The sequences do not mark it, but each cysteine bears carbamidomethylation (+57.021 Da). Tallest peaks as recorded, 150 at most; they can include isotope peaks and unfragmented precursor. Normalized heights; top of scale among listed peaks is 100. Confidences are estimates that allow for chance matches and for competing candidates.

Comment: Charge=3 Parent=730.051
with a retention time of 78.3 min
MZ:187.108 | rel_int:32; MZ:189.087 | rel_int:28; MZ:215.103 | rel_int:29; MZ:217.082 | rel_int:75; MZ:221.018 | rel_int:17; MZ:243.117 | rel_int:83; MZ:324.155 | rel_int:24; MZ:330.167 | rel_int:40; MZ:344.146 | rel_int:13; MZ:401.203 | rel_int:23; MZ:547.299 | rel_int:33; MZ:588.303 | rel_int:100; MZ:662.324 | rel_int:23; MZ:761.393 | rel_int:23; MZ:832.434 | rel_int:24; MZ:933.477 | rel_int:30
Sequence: SELAMPSELALLTAVDVWSR - 90%
Modified residues: none
Formula: C97H158N24O31S
Protein: Galectin-3-binding protein (LGALS3BP, A0A3Q2I8H8)
Protein positions: 311-330
Observed mass: 2187.131 Da
Peak assignments: 217.082 is b2+; 330.167 is b3+; 547.299 is y4+; 187.108 is internal VD-CO; 933.477 is y8+; 215.103 is internal VD; 189.087 is a2+; 832.434 is y7+; 662.324 is y5+; 761.393 is y6+; 401.203 is b4+

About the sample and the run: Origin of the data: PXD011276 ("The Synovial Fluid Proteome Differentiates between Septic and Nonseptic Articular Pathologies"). Sample: Equus caballus. Experimental condition: material: synovial fluid; health: healthy; collection: post mortem, abattoir; extract: ProteoMiner low-abundance protein enrichment, on-bead tryptic digest. Enzymatic digestion was performed using trypsin. The peptides were measured on Q Exactive.